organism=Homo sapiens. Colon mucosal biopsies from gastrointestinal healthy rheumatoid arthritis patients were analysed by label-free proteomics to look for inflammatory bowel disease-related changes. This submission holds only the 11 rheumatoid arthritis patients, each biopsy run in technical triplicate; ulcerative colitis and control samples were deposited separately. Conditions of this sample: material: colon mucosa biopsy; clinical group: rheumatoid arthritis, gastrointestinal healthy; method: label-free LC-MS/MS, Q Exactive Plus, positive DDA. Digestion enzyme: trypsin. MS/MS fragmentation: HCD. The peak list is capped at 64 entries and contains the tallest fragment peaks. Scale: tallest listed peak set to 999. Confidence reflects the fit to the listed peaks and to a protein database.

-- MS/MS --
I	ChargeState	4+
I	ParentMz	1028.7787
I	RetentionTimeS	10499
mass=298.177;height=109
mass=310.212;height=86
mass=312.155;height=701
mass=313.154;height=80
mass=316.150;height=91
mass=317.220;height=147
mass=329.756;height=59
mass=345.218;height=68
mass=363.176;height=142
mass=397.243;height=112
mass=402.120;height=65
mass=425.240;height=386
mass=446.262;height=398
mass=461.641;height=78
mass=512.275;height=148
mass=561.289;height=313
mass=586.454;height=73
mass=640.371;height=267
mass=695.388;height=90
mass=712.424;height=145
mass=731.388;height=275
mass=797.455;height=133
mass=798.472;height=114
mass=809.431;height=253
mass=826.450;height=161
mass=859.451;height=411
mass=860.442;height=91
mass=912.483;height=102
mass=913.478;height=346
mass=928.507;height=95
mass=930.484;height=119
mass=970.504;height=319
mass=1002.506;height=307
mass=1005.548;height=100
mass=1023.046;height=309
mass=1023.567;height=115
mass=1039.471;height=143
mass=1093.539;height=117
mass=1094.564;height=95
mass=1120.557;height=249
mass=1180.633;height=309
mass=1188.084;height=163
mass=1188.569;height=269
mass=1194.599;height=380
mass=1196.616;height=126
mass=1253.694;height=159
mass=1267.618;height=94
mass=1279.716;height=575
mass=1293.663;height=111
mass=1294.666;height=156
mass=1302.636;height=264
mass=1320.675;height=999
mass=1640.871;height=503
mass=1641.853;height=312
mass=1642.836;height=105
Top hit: PVDLSKWSGPLSLQEVDEQPQHPLHVTYAGAAVDELGK via the M+1 peak
Confidence in the match: 0.75
Not ruled out: PVDLSKWSGPLSLQEVDEQPQ[+0.9840]HPLHVTYAGAAVDELGK (prob. 0.10)
Protein: Phosphatidylethanolamine-binding protein 1 (PEBP1, P30086)
Species: Homo sapiens
Precursor neutral mass: 4111.086 Da (M+1 peak)
Interpreted peaks (best match):
ion	m/z
b3	312.16
y16	1640.87
y9	859.45
y4	446.26
b4	425.24
y12	1194.60
b8	913.48
b9	970.50
y5	561.29
b11	1180.63
y7	731.39
b6	640.37
b7-NH3	809.43
y22 2+	1188.08
b7	826.45
y13 M+1	1294.67
b5	512.28
y3	317.22
int. PQH	363.18
y10	930.48
y11	1093.54
a4	397.24
y13	1293.66
int. PLS	298.18
y10-H2O	912.48
b20-H2O 2+	1094.56
b16-NH3 2+	860.44
int. DLS	316.15